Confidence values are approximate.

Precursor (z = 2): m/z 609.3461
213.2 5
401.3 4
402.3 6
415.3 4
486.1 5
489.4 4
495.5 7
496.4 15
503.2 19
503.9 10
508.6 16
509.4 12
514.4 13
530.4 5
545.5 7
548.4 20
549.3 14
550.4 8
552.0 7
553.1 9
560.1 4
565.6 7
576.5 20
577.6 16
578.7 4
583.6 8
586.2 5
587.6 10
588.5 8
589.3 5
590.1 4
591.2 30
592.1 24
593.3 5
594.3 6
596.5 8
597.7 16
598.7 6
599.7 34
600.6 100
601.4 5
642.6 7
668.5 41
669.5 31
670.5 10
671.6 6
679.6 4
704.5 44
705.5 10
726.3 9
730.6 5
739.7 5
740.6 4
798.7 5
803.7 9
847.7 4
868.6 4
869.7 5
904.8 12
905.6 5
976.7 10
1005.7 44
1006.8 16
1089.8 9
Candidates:
1) IVTTVQSSGGLR, probability 99%
Mods: none; Monoisotopic mass: 1216.6776 Da; Mass error: +0.1 ppm; Cleavages seen: 8 of 11; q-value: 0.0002; Measured neutral mass: 1216.678 Da; Stretches of unproven order: G9-R12
What each peak is:
b2+: 213.2
y4+: 402.3
b4+: 415.3
y5+: 489.4
b5-H2O+: 496.4
b5+: 514.4
y11++: 553.1
y6+: 576.5
prec-H2O++: 600.6
b6+: 642.6
y7+: 704.5
y7+ iso1: 705.5
b8-H2O+: 798.7
y8+: 803.7
y9+: 904.8
y9+ iso1: 905.6
y10+: 1005.7
y10+ iso1: 1006.8

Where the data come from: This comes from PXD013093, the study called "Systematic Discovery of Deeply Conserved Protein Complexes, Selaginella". Sample from Selaginella moellendorffii. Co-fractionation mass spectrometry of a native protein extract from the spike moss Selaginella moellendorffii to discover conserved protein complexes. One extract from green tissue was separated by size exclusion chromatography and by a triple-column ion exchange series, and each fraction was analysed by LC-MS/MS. Conditions of this sample: run type: fraction series; material: green tissue; extract: native protein extract, size exclusion chromatography; fraction: SEC fraction 12. Digestion: trypsin. Acquisition was done on Orbitrap Fusion Lumos. The fragment scans are low resolution (about ±0.5 m/z).